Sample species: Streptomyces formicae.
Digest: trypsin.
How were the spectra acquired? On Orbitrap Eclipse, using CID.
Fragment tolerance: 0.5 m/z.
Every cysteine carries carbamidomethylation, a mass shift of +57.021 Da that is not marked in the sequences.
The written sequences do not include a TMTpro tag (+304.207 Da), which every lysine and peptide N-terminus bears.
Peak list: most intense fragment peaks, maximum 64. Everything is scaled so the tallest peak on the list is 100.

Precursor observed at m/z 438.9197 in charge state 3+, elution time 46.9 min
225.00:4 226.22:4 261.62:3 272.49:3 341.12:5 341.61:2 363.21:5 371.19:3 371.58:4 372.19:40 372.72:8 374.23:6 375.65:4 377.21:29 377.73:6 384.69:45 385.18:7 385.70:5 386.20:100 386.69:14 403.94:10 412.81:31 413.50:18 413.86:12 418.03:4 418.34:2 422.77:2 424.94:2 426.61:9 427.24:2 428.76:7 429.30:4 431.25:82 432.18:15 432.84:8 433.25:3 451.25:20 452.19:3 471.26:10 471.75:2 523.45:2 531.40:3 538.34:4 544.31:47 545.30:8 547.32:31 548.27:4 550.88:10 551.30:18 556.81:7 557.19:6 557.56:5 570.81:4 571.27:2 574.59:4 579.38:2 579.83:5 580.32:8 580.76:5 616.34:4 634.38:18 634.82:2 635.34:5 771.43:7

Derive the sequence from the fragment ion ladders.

Neutral mass 1313.737 Da (precursor m/z 438.9197, 3+).

y series, read from the C-terminus, beginning at water plus a proton (19.018):
y? 374.23: +355.21 = residues left unassigned
y? 431.25: +57.02 = G
y? 544.31: +113.06 = L/I
Delta (MH+ - last y): 770.43 = residues left unassigned

b ions, from the N-terminus, starting at a proton (1.007):
b1 418.34: +417.33 = L/I with the terminal +304.21
b2 547.32: +128.98 = E
b3 634.38: +87.06 = S
b4 771.43: +137.05 = H

What the steps support is LESHLG<gap 355.21>; they leave the rest open. Any L could be I.

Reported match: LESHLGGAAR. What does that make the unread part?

GAAR weighs 355.197, for the gap of 355.21.
The peptide's calculated mass is 1313.738 Da.

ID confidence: high
Peaks accounted for: 374.23 y4; 431.25 y5; 544.31 y6; 384.69 y8++; 418.34 b1; 547.32 b2; 634.38 b3; 771.43 b4; 386.20 b4++; 471.26 b6++; 432.18 y5 isotope; 545.30 y6 isotope; 548.27 b2 isotope